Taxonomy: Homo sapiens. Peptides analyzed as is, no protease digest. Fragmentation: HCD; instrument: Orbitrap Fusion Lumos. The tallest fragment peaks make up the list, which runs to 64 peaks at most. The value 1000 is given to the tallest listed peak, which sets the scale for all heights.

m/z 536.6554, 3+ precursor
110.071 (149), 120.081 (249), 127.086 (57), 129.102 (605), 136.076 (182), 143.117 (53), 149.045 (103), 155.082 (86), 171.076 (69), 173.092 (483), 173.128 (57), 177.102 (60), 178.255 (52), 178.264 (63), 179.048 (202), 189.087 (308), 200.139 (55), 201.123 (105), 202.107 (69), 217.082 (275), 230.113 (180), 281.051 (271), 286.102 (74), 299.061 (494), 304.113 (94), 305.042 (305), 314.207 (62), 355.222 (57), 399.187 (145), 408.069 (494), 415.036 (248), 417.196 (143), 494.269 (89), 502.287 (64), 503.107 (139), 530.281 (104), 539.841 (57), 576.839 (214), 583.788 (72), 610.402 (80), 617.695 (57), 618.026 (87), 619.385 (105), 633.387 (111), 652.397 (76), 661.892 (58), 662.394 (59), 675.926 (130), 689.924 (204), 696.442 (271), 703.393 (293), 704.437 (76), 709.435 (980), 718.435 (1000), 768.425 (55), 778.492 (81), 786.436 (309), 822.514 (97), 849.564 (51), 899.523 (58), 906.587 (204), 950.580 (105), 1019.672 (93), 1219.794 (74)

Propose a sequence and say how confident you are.
- SESLIKQIPRILGPG (99%)

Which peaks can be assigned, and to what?
y2-H2O 155.08, y2 173.09, SL-CO internal 173.13, a2 189.09, SL internal 201.12, b2 217.08, y3 230.11, b3-H2O 286.10, b3 304.11, SLI internal 314.21, y7++ 355.22, b4-H2O 399.19, b4 417.20, a5 502.29, b5 530.28, y10++ 539.84, b10++ 576.84, b11++ 633.39, b12++ 689.92, y13++ 696.44, y7 709.44, b13++ 718.44, b7-H2O 768.43, b7 786.44, y8 822.51, b8 899.52, y9 950.58

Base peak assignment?
m/z 718.435: b13++, the first 13 residues (SESLIKQIPRILG), charge 2+.